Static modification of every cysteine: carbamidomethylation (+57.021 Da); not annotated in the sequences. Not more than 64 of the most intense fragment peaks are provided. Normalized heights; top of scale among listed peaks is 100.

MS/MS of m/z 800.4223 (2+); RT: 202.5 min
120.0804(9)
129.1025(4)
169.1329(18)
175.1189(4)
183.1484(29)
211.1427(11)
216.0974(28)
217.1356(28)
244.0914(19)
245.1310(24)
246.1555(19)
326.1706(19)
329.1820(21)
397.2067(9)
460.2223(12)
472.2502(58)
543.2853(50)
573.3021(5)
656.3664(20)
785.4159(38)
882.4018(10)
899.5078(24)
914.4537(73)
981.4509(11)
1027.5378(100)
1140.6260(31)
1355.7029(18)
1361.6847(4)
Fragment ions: 175.12 (y1+); 246.16 (y2+); 472.25 (y4+); 543.29 (y5+); 656.37 (y6+); 785.42 (y7+); 914.45 (y8+); 1027.54 (y9+); 1140.63 (y10+); 1355.70 (y12+); 245.13 (b2+); 460.22 (b4+); 573.30 (b5+); 217.14 (a2+); 216.10 (internal-SQ); 329.18 (internal-SQI)
Putative peptide: LMSQILEEIAPEAR (uncertain, 50%) or LMSQIIEEIAPEAR (uncertain, 50%)
These differ only by I and L, which have the same mass.
Measured neutral mass: 1598.830 Da

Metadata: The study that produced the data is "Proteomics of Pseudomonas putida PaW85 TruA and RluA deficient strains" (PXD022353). Derived from Pseudomonas putida KT2440. Recorded for this sample: strain: PaW85 (KT2440 isogenic); material: whole cells; genotype: truA deletion; medium: M9 glucose + casamino acids; time: mid-log phase. Peptides were produced with trypsin as the protease. Spectra were acquired on LTQ Orbitrap XL.